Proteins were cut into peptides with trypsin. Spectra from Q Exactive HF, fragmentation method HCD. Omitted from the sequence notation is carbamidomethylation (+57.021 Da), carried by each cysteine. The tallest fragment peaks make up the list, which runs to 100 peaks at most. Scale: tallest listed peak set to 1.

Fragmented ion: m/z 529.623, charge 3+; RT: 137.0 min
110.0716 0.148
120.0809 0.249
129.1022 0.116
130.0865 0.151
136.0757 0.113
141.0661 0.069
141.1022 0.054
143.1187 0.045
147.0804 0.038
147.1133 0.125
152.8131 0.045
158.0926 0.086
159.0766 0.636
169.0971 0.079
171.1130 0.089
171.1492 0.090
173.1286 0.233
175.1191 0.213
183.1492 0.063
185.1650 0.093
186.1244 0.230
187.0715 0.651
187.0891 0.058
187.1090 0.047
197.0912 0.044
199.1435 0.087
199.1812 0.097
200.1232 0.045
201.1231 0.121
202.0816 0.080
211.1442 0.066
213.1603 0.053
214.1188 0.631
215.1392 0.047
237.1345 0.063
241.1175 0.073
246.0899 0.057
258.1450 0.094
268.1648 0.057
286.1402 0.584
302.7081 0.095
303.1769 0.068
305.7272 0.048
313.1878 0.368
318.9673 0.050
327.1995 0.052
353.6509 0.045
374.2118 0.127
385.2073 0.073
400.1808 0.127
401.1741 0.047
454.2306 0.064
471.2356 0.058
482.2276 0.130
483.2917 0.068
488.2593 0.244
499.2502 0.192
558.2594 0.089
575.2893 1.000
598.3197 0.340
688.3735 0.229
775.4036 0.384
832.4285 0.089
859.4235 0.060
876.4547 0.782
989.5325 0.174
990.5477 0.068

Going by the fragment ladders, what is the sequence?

The precursor has m/z 529.623 and charge 3+, which gives a neutral mass of 1585.847 Da.

y series, reading in from the C-terminus, initial value water plus a proton (19.018):
y1 175.1191: +156.1013 = R
y2 303.1769: +128.0578 = Q
y3 374.2118: +71.0349 = A
y4 488.2593: +114.0475 = N
y5 575.2893: +87.0300 = S
y6 688.3735: +113.0842 = L/I
y7 775.4036: +87.0301 = S
y8 876.4547: +101.0511 = T
y9 989.5325: +113.0778 = L/I
From the final y ion to the whole peptide (MH+): 597.32 = a gap of unknown composition

With a proton (1.007) as the starting point, the b ladder from the N-terminus reads:
b? 187.0715: +186.0642 = tentatively W, or A + D, or E + G, order unknown
b? 286.1402: +99.0687 = V
b? 385.2073: +99.0671 = V
b? 499.2502: +114.0429 = N
b? 598.3197: +99.0695 = V

These singly charged ions give only part of the sequence: [186.0642 Da]VVNVLTSLSNAQR. L stands for leucine or isoleucine, which have the same mass.

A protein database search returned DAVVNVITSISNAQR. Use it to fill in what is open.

186.0642: DA, 186.064 by calculation
Calculated mass 1585.842 Da; observed 1585.847 Da.

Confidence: 99%
Fragment assignments: 143.1187 (internal-AV-CO), 158.0926 (y1-NH3), 159.0766 (a2), 171.1130 (internal-AV), 171.1492 (internal-VV-CO), 173.1286 (internal-SI-CO), 175.1191 (y1), 185.1650 (internal-VI-CO), 186.1244 (internal-VN-CO), 187.0715 (b2), 199.1435 (internal-VV), 201.1231 (internal-SI), 202.0816 (internal-SN), 213.1603 (internal-VI), 214.1188 (internal-VN), 215.1392 (internal-IT), 258.1450 (a3), 286.1402 (b3), 303.1769 (y2), 313.1878 (internal-VVN), 374.2118 (y3), 385.2073 (b4), 471.2356 (y4-NH3), 482.2276 (b5-NH3), 488.2593 (y4), 499.2502 (b5), 558.2594 (y5-NH3), 575.2893 (y5), 598.3197 (b6), 688.3735 (y6), 775.4036 (y7), 859.4235 (y8-NH3), 876.4547 (y8), 989.5325 (y9)